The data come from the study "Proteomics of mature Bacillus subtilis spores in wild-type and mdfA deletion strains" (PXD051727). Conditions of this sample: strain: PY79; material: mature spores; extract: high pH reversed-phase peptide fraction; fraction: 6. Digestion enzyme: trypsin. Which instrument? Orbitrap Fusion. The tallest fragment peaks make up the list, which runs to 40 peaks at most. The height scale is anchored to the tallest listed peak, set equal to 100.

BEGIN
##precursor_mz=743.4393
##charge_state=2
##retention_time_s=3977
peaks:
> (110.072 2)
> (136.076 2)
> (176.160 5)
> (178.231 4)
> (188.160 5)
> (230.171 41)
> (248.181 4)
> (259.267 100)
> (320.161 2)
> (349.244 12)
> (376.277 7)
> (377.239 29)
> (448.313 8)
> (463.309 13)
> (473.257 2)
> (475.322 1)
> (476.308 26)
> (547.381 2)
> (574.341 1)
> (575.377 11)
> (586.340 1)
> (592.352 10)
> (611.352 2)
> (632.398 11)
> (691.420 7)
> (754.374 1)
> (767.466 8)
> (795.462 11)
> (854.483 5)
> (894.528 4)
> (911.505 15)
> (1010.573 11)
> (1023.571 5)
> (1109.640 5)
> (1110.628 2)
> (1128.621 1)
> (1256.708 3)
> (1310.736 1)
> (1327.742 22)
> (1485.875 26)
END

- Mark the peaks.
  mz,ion
136.076,immonium Y
230.171,intact tag
320.161,int(VGY)
349.244,a1
376.277,y1
377.239,b1
448.313,a2
463.309,y2
476.308,b2
547.381,a3
574.341,y3-H2O
575.377,b3
592.352,y3
632.398,b4
691.420,y4
767.466,a5
795.462,b5
854.483,y5
894.528,b6
911.505,y6
1010.573,y7
1023.571,b7
1109.640,y8
1485.875,p

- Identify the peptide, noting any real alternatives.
  1. [+229.1629]-FVVGYVESK[+229.1629] 0.99

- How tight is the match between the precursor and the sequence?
  The m/z should be 743.4395 in theory, so the error is -0.3 ppm.

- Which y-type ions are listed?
  y1, y2, y3, y4, y5, y6, y7 and y8.